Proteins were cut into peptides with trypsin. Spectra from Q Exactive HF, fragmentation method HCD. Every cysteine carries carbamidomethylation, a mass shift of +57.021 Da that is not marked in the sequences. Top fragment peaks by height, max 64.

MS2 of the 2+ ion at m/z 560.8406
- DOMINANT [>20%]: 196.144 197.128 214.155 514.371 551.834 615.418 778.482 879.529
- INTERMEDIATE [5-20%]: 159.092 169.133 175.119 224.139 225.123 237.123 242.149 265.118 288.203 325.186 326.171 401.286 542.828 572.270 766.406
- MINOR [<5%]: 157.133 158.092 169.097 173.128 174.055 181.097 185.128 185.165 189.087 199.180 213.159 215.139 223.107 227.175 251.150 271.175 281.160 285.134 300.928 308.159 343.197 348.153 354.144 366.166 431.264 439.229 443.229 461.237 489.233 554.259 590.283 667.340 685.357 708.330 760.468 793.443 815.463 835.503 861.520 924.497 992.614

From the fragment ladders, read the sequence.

Given a precursor m/z of 560.8406 and a charge of 2+, the neutral mass equals 1119.667 Da.

y ladder from the C-terminus, baseline water + proton = 19.018:
y1 175.119: +156.101 = R
y2 288.203: +113.084 = L/I
y3 401.286: +113.083 = L/I
y4 514.371: +113.085 = L/I
y5 615.418: +101.047 = T
y6 778.482: +163.064 = Y
y7 879.529: +101.047 = T
y8 992.614: +113.085 = L/I
Last y ion to MH+: 128.06 = Q

The b ions, taken from the N-terminus, build up from a proton (1.007):
b2 242.149: +241.142 = maybe L/I + Q; order not shown
b3 343.197: +101.048 = T

QITYTLILR matches; calculated mass 1119.665 Da. The steps do not tell L from I, so the letters chosen there are not shown by the ladders.

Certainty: 0.99
Peak assignments: 158.092: y(1)-NH3, 175.119: y(1), 197.128: internal-IT-H2O, 199.180: internal-LI-CO, 214.155: a(2), 215.139: internal-IT, 224.139: b(2)-H2O, 225.123: b(2)-NH3, 227.175: internal-LI, 237.123: internal-TY-CO, 242.149: b(2), 265.118: internal-TY, 271.175: y(2)-NH3, 288.203: y(2), 325.186: b(3)-H2O, 326.171: b(3)-NH3, 343.197: b(3), 348.153: internal-TYT-H2O, 366.166: internal-TYT, 401.286: y(3), 431.264: y(7)-H2O^2, 489.233: b(4)-NH3, 514.371: y(4), 551.834: parent-H2O^2, 590.283: b(5)-NH3, 615.418: y(5), 760.468: y(6)-H2O, 778.482: y(6), 815.463: b(7)-H2O, 861.520: y(7)-H2O, 879.529: y(7), 992.614: y(8)